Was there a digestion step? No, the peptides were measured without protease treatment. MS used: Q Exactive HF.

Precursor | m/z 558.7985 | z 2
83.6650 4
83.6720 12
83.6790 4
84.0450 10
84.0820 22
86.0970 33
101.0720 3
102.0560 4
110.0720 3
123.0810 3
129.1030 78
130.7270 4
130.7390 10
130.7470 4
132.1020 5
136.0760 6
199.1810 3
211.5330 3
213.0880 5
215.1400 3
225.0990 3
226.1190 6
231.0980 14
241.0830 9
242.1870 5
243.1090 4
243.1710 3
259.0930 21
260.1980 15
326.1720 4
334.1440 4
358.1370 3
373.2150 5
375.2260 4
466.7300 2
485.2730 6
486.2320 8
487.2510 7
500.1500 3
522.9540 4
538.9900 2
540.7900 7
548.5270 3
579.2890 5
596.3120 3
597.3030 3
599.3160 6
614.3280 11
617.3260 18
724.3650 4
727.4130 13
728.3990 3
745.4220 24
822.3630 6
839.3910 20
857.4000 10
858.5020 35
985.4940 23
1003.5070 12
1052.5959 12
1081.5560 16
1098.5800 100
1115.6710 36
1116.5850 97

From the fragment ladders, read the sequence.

The precursor at m/z 558.7985 with charge 2+ has a neutral mass of 1115.582 Da.

y ladder from the C-terminus, baseline water + proton = 19.018:
y1 132.1020: +113.0842 = L/I
y2 260.1980: +128.0960 = K
y3 375.2260: +115.0280 = D
y5 617.3260: +242.1000 = tentatively N + Q, order unknown
y6 745.4220: +128.0960 = K
y7 858.5020: +113.0800 = L/I
Whole peptide (MH+) minus the last y ion: 258.09 = perhaps E + E

b-ion ladder, read starting at the N-terminus, from a single proton (1.007):
b2 259.0930: +258.0857 = perhaps E + E
b? 857.4000: +598.3070 = a gap, left open
b? 985.4940: +128.0940 = K
Last b -> MH+ - H2O (whole peptide): 113.09 = L/I

So far the sequence reads <gap 258.0857>LK<gap 242.1000>DKL, with masses in place of the unread parts. Leu and Ile weigh the same, so both are written L.

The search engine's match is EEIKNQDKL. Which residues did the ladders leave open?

Gap 258.0857 -> EE (258.085)
Gap 242.1000 -> NQ (242.102)
Peptide mass: 1115.582 Da (calculated).

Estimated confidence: 99%
Fragment assignments: 132.1020 -> y1, 260.1980 -> y2, 375.2260 -> y3, 617.3260 -> y5, 745.4220 -> y6, 373.2150 -> y6^2, 858.5020 -> y7, 259.0930 -> b2, 857.4000 -> b7, 985.4940 -> b8, 242.1870 -> y2-18, 243.1710 -> y2-17, 485.2730 -> y4-18, 599.3160 -> y5-18, 727.4130 -> y6-18, 728.3990 -> y6-17, 241.0830 -> b2-18, 724.3650 -> b6-18, 839.3910 -> b7-18, 102.0560 -> a1, 231.0980 -> a2, 1116.5850 -> precursor, 358.1370 -> int NQD, 486.2320 -> int KNQD, 84.0450 -> immonium E-18, 84.0820 -> immonium K-17, 86.0970 -> immonium L/I, 101.0720 -> immonium Q